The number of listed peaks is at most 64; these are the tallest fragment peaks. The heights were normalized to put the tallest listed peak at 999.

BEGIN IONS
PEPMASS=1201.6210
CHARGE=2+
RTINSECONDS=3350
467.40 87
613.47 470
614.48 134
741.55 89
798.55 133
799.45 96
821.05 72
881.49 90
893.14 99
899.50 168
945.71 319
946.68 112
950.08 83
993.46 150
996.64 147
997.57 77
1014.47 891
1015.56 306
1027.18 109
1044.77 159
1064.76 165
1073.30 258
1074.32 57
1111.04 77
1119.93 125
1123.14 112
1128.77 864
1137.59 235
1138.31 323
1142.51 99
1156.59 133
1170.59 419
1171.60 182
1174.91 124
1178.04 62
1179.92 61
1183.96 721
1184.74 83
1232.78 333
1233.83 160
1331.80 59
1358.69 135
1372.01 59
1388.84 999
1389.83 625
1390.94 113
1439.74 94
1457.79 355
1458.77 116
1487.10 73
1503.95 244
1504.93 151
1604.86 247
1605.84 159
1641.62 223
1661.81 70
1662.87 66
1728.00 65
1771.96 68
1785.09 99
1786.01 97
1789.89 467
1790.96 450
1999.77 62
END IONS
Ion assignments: 613.47 = y6+ | 614.48 = y6+ isotope | 741.55 = y7+ | 798.55 = y8+ | 821.05 = y16++ | 881.49 = b9-H2O+ | 893.14 = y18++ | 899.50 = b9+ | 945.71 = y9+ | 946.68 = y9+ isotope | 993.46 = y20++ | 996.64 = b10-H2O+ | 997.57 = b10-H2O+ isotope | 1014.47 = b10+ | 1015.56 = b10+ isotope | 1044.77 = y10+ | 1073.30 = y21++ | 1128.77 = b23++ | 1170.59 = b12+ | 1171.60 = b12+ isotope | 1232.78 = y12+ | 1233.83 = y12+ isotope | 1331.80 = y13+ | 1358.69 = b14+ | 1388.84 = y14+ | 1389.83 = y14+ isotope | 1439.74 = b15-H2O+ | 1457.79 = b15+ | 1458.77 = b15+ isotope | 1503.95 = y15+ | 1504.93 = y15+ isotope | 1604.86 = b16+ | 1605.84 = b16+ isotope | 1661.81 = b17+ | 1662.87 = b17+ isotope | 1728.00 = y17+ | 1771.96 = b18-H2O+ | 1785.09 = y18+ | 1786.01 = y18+ isotope | 1789.89 = b18+ | 1790.96 = b18+ isotope
Match: GTVC[Carbamidomethyl]SLGSHDGVGMVFGKPIAGKK
Chance of being right: 0.99
Modified residues: carbamidomethylation on C4
Formula: C104H172N30O31S2
Calculated monoisotopic mass: 2401.2246 Da
Explained intensity: 76%
Backbone bonds with an ion: 15 of 23
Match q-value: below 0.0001
From protein: Type II NADH:quinone oxidoreductase (SAV0941, Q99VE0)
Protein positions: 351-374
Protein's organism: Staphylococcus aureus
Order not shown by the fragments: G1-V3, S5-L6, G13-M14, P19-K23

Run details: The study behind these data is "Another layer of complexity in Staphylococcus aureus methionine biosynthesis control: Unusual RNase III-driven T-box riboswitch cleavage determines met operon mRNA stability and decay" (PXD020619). Origin (species): Staphylococcus aureus subsp. aureus str. Newman. Conditions of this sample: strain: Newman; material: cells; medium: chemically defined medium without methionine; treatment: methionine addition after methionine deprivation; dose: 10 mM methionine; time: 240 min after methionine addition; method: Orbitrap Elite, label-free. Protease for the digest: trypsin. MS2 fragmentation method: CID. Low-resolution MS/MS; allow 0.5 m/z on fragment masses.